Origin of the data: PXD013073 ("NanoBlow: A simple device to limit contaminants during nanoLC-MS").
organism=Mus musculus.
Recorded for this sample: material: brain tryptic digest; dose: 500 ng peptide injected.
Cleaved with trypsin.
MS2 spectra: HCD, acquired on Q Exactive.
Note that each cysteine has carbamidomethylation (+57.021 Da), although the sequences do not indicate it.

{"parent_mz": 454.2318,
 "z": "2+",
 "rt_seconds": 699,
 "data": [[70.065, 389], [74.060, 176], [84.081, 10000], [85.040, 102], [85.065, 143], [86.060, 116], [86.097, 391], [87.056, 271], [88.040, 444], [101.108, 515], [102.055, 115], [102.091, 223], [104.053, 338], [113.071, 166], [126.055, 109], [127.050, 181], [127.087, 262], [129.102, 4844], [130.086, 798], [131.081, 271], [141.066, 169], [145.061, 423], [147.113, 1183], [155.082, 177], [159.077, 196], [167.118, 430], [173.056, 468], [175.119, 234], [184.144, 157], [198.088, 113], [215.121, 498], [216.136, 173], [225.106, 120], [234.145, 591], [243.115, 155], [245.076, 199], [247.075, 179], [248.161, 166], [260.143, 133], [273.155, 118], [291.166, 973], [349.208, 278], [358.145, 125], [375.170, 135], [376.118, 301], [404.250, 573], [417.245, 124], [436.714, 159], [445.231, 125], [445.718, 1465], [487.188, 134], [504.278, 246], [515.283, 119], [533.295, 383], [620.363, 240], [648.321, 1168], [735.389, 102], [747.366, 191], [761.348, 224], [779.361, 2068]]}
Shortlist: {"KMDELGSK": 0.99}
Chemical formula: C37H66N10O14S
Calculated mass: 906.4481 Da
Matched intensity: 79%
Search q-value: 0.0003
Organism: Mus musculus
Observed mass: 906.449 Da
Order not fixed by the main ion series: none
Fragment annotation: 84.081 [Imm-K-NH3] | 86.097 [Imm-L/I] | 88.040 [Imm-D] | 101.108 [a1] | 102.055 [Imm-E] | 104.053 [Imm-M] | 129.102 [y1-H2O] | 130.086 [y1-NH3] | 147.113 [y1] | 216.136 [y2-H2O] | 234.145 [y2] | 243.115 [b2-NH3] | 260.143 [b2] | 273.155 [y3-H2O] | 291.166 [y3] | 358.145 [b3-NH3] | 375.170 [b3] | 376.118 [MDE internal] | 404.250 [y4] | 445.718 [prec-NH3 2+] | 487.188 [b4-NH3] | 515.283 [y5-H2O] | 533.295 [y5] | 648.321 [y6] | 761.348 [b7] | 779.361 [y7]